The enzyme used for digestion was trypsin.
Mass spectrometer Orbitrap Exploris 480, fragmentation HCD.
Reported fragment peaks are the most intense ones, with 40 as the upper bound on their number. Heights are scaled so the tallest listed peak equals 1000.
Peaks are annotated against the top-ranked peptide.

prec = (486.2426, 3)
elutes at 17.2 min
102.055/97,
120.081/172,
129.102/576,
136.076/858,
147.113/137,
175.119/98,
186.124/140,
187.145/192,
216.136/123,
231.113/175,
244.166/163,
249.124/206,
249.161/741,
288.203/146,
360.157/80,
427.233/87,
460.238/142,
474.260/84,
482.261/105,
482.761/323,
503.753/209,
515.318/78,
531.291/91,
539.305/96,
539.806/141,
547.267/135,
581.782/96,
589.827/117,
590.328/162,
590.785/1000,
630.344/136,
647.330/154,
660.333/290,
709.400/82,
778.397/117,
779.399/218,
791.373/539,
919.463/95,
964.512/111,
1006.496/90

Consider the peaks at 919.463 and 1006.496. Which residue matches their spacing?
Observed difference: 87.033. Matching residue: serine (S). Residue mass: 87.032.

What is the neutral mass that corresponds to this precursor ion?
1455.706 Da [(m/z − 1.00728) × 3].

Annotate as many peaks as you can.
y1 (175.12), y2 (288.20), y4 (531.29), y5 (660.33), y6 (791.37), y7 (919.46), y7^2+ (460.24), y8 (1006.50), y8^2+ (503.75), y9^2+ (547.27), y10^2+ (590.79), y11^2+ (647.33), y10-H2O^2+ (581.78), a2 (249.16), internal-SK (216.14), imm. E (102.06), imm. Y (136.08)

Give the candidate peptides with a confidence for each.
1. YISSSKMENEIR (0.99)

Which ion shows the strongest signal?
m/z 590.785 represents y10^2+, namely the last 10 residues (SSSKMENEIR), charge 2+.